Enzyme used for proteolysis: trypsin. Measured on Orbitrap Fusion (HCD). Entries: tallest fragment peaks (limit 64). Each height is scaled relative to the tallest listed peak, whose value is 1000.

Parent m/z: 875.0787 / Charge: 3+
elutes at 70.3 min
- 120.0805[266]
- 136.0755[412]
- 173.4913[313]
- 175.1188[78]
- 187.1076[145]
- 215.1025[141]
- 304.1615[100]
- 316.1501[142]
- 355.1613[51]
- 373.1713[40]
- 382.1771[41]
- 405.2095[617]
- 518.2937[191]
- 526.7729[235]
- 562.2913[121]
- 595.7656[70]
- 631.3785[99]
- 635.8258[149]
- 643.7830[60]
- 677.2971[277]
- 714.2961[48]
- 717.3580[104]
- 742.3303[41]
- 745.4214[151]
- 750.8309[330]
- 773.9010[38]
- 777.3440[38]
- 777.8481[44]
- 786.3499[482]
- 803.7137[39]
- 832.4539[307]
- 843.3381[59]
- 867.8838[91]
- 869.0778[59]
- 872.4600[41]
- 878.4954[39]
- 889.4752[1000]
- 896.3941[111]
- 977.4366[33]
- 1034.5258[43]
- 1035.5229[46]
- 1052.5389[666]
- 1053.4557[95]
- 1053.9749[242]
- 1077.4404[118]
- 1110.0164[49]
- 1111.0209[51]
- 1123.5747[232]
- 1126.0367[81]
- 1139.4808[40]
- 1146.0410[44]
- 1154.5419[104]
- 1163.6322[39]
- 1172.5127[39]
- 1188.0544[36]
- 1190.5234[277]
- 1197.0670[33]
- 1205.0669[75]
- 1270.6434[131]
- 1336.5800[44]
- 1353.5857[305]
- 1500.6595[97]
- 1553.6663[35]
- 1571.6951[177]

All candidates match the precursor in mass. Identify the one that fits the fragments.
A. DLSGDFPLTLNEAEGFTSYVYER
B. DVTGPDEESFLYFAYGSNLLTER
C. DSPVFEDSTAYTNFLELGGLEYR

DVTGPDEESFLYFAYGSNLLTER, choice B.

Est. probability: 0.99
Fragment annotation: [(889.4752, "y(8)"), (1052.5389, "y(9)"), (405.2095, "y(3)"), (136.0755, "imm Y"), (832.4539, "y(7)"), (1353.5857, "b(12)"), (1190.5234, "b(11)"), (120.0805, "imm F"), (526.7729, "y(9)^2"), (1123.5747, "y(10)"), (518.2937, "y(4)"), (1571.6951, "b(14)"), (745.4214, "y(6)"), (635.8258, "y(11)^2"), (187.1076, "a(2)"), (316.1501, "b(3)"), (215.1025, "b(2)"), (1270.6434, "y(11)"), (562.2913, "y(10)^2"), (1077.4404, "b(10)"), (717.3580, "y(12)^2"), (1154.5419, "y(20)^2"), (304.1615, "y(2)"), (631.3785, "y(5)"), (1500.6595, "b(13)"), (1126.0367, "y(19)^2"), (175.1188, "y(1)"), (1205.0669, "y(21)^2"), (843.3381, "b(8)"), (869.0778, "prec-H2O^3"), (355.1613, "b(4)-H2O"), (714.2961, "b(7)"), (1035.5229, "y(9)-H2O iso1"), (1146.0410, "y(20)-NH3^2"), (1034.5258, "y(9)-H2O"), (382.1771, "int(YFA)"), (373.1713, "b(4)"), (803.7137, "y(21)^3"), (1172.5127, "b(11)-H2O"), (773.9010, "y(13)^2")]